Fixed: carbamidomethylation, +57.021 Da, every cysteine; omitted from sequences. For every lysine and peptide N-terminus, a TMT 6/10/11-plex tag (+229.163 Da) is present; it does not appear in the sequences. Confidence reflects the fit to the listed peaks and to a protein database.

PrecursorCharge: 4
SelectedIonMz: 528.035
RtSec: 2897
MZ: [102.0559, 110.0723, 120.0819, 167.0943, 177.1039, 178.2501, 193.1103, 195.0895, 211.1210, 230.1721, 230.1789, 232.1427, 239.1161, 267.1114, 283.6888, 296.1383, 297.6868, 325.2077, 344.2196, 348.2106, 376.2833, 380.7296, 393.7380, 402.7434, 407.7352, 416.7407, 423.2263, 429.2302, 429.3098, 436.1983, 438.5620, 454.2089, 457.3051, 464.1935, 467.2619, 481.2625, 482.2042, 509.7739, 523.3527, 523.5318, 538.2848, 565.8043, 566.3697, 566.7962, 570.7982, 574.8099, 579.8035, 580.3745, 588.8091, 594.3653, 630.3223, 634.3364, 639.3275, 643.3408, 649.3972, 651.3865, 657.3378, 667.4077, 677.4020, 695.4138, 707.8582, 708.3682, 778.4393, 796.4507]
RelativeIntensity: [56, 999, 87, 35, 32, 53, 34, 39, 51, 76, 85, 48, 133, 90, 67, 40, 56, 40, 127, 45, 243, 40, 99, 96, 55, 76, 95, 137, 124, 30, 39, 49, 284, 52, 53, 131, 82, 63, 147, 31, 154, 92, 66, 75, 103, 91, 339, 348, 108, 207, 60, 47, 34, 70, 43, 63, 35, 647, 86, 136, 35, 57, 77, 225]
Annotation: 376.2833 (y1) | 523.3527 (y2) | 580.3745 (y3) | 667.4077 (y4) | 796.4507 (y5) | 467.2619 (y6^2) | 574.8099 (y9^2) | 639.3275 (y10^2) | 707.8582 (y11^2) | 344.2196 (b1) | 457.3051 (b2) | 594.3653 (b3) | 297.6868 (b3^2) | 695.4138 (b4) | 348.2106 (b4^2) | 416.7407 (b5^2) | 481.2625 (b6^2) | 509.7739 (b7^2) | 538.2848 (b8^2) | 588.8091 (b9^2) | 657.3378 (b10^2) | 438.5620 (b10^3) | 649.3972 (y4-H2O) | 778.4393 (y5-H2O) | 565.8043 (y9-H2O^2) | 630.3223 (y10-H2O^2) | 677.4020 (b4-H2O) | 407.7352 (b5-H2O^2) | 579.8035 (b9-H2O^2) | 429.3098 (a2) | 566.3697 (a3) | 523.5318 (parent-H2O^4) | 211.1210 (internal-HT-CO) | 239.1161 (internal-HT) | 267.1114 (internal-HE) | 296.1383 (internal-GTH) | 102.0559 (immonium E) | 110.0723 (immonium H) | 120.0819 (immonium F) | 230.1721 (tag ion)
Best match: NIHTHEGGTHESGFK
P(correct): 99%
Other possibilities: none found
Mods: only the fixed ones; Chemical formula: C86[13C]8H143N25[15N]2O28; Cleavages seen: 14 of 14; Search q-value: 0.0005; Protein match: DNA gyrase subunit B (gyrB, B8FXX0); Protein positions: 283-297; Organism: Desulfitobacterium hafniense

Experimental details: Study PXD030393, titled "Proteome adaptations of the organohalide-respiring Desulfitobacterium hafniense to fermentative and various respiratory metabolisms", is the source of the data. This sample is of Desulfitobacterium hafniense DCB-2 origin. Cell pellets sonicated, SDS-solubilised, FASP digestion with Lys-C/trypsin, TMT10plex labelling, pooled, OFF-Gel fractionation into 12 fractions; nano RP C18 LC on Orbitrap Fusion Lumos, top-speed DDA with HCD. Sample details: strain: DCB-2; material: cells; extract: OFF-Gel peptide fraction; fraction: 08. Proteolytic enzyme: trypsin. Precursors were fragmented using HCD; instrument: Orbitrap Fusion Lumos.